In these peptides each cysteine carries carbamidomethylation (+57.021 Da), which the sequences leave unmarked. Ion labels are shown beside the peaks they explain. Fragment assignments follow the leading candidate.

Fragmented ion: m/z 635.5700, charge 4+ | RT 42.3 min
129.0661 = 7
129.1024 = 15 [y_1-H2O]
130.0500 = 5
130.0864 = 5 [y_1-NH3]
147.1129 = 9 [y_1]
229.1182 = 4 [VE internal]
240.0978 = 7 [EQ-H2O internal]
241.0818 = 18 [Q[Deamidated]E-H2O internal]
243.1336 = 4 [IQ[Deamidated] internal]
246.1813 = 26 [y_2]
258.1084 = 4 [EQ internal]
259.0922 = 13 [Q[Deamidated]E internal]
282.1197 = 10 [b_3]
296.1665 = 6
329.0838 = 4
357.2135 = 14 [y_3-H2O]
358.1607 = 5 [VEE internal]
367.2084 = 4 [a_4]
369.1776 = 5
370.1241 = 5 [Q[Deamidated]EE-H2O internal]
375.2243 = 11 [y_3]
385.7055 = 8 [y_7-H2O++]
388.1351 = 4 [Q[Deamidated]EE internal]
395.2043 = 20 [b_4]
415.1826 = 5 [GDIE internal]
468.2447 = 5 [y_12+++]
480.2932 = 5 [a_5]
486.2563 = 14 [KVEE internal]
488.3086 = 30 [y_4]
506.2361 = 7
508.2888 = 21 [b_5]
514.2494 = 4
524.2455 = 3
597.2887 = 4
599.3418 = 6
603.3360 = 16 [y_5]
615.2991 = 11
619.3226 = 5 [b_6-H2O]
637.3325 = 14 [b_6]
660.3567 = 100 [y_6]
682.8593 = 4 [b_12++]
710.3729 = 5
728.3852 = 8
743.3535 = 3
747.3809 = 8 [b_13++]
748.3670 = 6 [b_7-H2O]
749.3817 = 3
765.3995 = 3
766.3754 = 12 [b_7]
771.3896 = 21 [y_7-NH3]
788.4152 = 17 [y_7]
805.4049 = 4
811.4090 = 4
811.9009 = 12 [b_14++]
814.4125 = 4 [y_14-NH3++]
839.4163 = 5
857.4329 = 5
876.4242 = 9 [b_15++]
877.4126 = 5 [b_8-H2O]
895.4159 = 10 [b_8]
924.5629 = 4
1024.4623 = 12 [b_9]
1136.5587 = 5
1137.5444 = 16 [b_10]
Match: GSHLIQ[Deamidated]EEEIKVEEEQGDIEVK
Assignment confidence: highly likely, 90%
Also possible: -
Explained intensity: 83%
Precursor neutral mass: 2538.251 Da

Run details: Material from Homo sapiens was analysed. Proteolysis was carried out with trypsin. These are HCD spectra.